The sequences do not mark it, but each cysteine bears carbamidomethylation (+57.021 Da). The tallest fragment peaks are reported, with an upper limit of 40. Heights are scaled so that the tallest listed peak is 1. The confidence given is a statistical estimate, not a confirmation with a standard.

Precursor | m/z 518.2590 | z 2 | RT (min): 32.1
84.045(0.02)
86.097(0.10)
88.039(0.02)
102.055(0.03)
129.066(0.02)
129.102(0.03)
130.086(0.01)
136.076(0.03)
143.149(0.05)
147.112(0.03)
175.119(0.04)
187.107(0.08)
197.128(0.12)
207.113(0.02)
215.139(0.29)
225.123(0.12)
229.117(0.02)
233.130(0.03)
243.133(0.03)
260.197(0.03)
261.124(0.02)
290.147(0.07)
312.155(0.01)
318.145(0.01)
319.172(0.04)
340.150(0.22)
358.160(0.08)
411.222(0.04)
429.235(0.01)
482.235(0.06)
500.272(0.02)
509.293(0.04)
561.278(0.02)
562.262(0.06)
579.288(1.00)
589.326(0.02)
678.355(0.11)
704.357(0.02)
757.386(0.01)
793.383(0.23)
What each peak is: 175.119 (y1) | 319.172 (y3) | 482.235 (y4) | 579.288 (y5) | 290.147 (y5^2) | 678.355 (y6) | 793.383 (y7) | 243.133 (b2) | 358.160 (b3) | 561.278 (y5-18) | 562.262 (y5-17) | 225.123 (b2-18) | 340.150 (b3-18) | 102.055 (a1) | 215.139 (a2) | 197.128 (internal VP) | 229.117 (internal ID) | 233.130 (internal PY-28) | 261.124 (internal PY) | 312.155 (internal DVP) | 318.145 (internal PYG) | 84.045 (imm E-18) | 86.097 (imm L/I) | 88.039 (imm D) | 136.076 (imm Y)
Rank 1: EIDVPYGSR (high, 99%)
Bonds covered: 6 of 8
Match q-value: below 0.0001
Protein match: FAD-binding PCMH-type domain-containing protein (SMACR_03197, A0A8S9A2G7)
Position in protein: 341-349
Protein's organism: Sordaria macrospora
Precursor neutral mass: 1034.503 Da
Order not fixed by the main ion series: E1-I2, G7-S8

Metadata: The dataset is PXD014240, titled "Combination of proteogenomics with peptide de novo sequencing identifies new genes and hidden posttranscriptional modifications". Species of origin: Sordaria macrospora. Experimental condition: strain: R19027 (wild type); genotype: wild type; genome: PRJNA391581; material: mycelium; time: 7 days; medium: BMM liquid medium; method: trypsin digestion, pH 8. Digestion: trypsin.